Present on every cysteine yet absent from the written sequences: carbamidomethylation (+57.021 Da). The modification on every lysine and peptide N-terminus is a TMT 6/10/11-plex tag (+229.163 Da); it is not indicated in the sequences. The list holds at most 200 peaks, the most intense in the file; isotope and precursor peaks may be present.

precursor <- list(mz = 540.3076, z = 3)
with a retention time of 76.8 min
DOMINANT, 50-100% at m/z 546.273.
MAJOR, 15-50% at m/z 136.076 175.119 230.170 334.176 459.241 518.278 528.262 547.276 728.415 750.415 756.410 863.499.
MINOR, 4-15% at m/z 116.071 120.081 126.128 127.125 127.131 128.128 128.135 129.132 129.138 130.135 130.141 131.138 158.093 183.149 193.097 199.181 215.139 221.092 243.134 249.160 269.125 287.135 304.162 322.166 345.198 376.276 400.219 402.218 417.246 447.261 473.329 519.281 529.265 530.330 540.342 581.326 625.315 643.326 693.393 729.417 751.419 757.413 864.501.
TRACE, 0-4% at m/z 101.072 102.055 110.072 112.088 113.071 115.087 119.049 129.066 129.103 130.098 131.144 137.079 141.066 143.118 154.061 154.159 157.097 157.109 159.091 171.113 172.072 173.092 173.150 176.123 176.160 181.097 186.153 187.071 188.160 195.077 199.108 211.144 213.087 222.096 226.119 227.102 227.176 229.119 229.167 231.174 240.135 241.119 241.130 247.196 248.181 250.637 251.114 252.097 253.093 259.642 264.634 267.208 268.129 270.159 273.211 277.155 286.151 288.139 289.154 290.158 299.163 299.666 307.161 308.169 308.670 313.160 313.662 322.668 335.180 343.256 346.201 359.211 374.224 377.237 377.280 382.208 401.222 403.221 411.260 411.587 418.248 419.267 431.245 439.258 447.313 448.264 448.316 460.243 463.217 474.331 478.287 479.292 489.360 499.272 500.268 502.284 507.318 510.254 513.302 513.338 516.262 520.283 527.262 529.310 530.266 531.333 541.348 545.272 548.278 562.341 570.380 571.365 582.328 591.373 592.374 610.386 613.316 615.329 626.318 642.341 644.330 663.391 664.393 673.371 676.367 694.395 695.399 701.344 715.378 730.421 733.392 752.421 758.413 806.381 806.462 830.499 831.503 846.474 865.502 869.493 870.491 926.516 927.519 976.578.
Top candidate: DGGSPILGYIIER
Conf.: 0.99
Molecular formula: C70[13C]4H120N17[15N]O22 | Calculated mass: 1617.8929 Da | Matched intensity: 83% | Bonds covered: 12 of 12 | Protein: Titin (Ttn, A2ASS6) | Measured neutral mass: 1617.901 Da | Residues whose order the peaks leave open: none
Interpreted peaks:
102.055 imm. E
112.088 imm. R-NH3
126.128 reporter
127.125 reporter
127.131 reporter
128.128 reporter
128.135 reporter
129.132 reporter
129.138 reporter
130.135 reporter
130.141 reporter
131.138 reporter
131.144 reporter
136.076 imm. Y
137.079 imm. Y isotope
143.118 int LG-CO
157.109 y1-H2O
158.093 y1-NH3
171.113 int LG
175.119 y1
176.123 y1 isotope
183.149 int PI-CO
193.097 int GY-CO
199.181 int IL-CO
211.144 int PI
215.139 int IE-CO
221.092 int GY
222.096 int GY isotope
227.176 int IL
230.170 whole tag
231.174 whole tag isotope
243.134 int IE
249.160 int YI-CO
277.155 int YI
286.151 y2-H2O
287.135 y2-NH3
288.139 y2-NH3 isotope
304.162 y2
334.176 int LGY
335.180 int LGY isotope
345.198 b1
346.201 b1 isotope
374.224 a2
400.219 y3-NH3
401.222 y3-NH3 isotope
402.218 b2
403.221 b2 isotope
411.260 int SPIL
417.246 y3
418.248 y3 isotope
431.245 a3
447.261 int ILGY
448.264 int ILGY isotope
459.241 b3
460.243 b3 isotope
513.302 y4-NH3
518.278 a4
519.281 int YIIE
520.283 int YIIE isotope
528.262 b4-H2O
529.265 b4-H2O isotope
530.266 b4-H2O 2nd isotope
530.330 y4
531.333 y4 isotope
546.273 b4
547.276 b4 isotope
548.278 b4 2nd isotope
615.329 a5
625.315 b5-H2O
626.318 b5-H2O isotope
643.326 b5
644.330 b5 isotope
676.367 y5-NH3
693.393 y5
694.395 y5 isotope
695.399 y5 2nd isotope
728.415 a6
729.417 a6 isotope
730.421 a6 2nd isotope
733.392 y6-NH3
750.415 y6
751.419 y6 isotope
752.421 y6 2nd isotope
756.410 b6
757.413 b6 isotope
758.413 b6 2nd isotope
846.474 y7-NH3
863.499 y7
864.501 y7 isotope
865.502 y7 2nd isotope
869.493 b7
870.491 b7 isotope
926.516 b8
927.519 b8 isotope
976.578 y8

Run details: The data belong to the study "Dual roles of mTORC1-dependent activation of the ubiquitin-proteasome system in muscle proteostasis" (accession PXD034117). The sample was sourced from Mus musculus. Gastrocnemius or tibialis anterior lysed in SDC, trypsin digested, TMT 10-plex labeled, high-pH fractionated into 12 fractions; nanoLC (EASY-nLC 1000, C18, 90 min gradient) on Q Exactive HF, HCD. The sample: material: skeletal muscle. Protein cleavage by trypsin. The experiment used Q Exactive HF as its mass spectrometer.